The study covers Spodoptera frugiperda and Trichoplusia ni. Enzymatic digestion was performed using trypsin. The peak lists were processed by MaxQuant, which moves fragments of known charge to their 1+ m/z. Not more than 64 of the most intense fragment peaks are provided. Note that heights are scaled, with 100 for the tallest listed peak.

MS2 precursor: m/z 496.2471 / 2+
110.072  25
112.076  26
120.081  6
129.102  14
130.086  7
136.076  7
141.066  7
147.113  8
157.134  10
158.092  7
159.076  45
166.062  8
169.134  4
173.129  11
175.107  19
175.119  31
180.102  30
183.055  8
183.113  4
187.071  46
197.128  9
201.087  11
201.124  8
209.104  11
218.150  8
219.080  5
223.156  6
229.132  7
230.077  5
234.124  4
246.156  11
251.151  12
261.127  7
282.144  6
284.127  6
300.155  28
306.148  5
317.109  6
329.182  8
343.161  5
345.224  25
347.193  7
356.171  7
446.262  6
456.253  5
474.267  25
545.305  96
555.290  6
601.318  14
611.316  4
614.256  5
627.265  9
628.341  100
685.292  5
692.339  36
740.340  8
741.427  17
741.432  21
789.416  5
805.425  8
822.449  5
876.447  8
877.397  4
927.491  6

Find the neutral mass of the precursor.
990.480 Da, which is the difference m/z − 1.00728 multiplied by 2.

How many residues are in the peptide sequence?
Number of residues: 9.

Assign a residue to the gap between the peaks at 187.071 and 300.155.
The spacing comes out at 113.084. That corresponds to leucine or isoleucine (L/I), residue mass 113.084.

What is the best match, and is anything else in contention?
DALM[Oxidation]AEVAR
Certainty: very strong, 99%
Could also be: nothing close

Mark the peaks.
628.341 (y6-CH4SO), 545.305 (y5), 187.071 (b2), 159.076 (a2), 692.339 (y6), 175.119 (y1), 300.155 (b3), 345.224 (y3), 474.267 (y4), 741.427 (y7-CH4SO), 201.087 (int. AE), 246.156 (y2), 805.425 (y7), 261.127 (int. LM[Oxidation]), 229.132 (y2-NH3), 158.092 (y1-NH3), 282.144 (b3-H2O), 456.253 (y4-H2O), 219.080 (int. M[Oxidation]A)

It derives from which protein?
Lysozyme (SFRICE_002040, A0A2H1VQD1, Spodoptera frugiperda), residues 222 to 230 (not unique: other genes encoding it, 1).

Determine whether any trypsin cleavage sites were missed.
Missed cleavages: none.

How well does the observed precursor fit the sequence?
Theoretical m/z 496.2475; mass error -0.8 ppm.

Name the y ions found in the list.
y1, y2, y3, y4, y5, y6 and y7.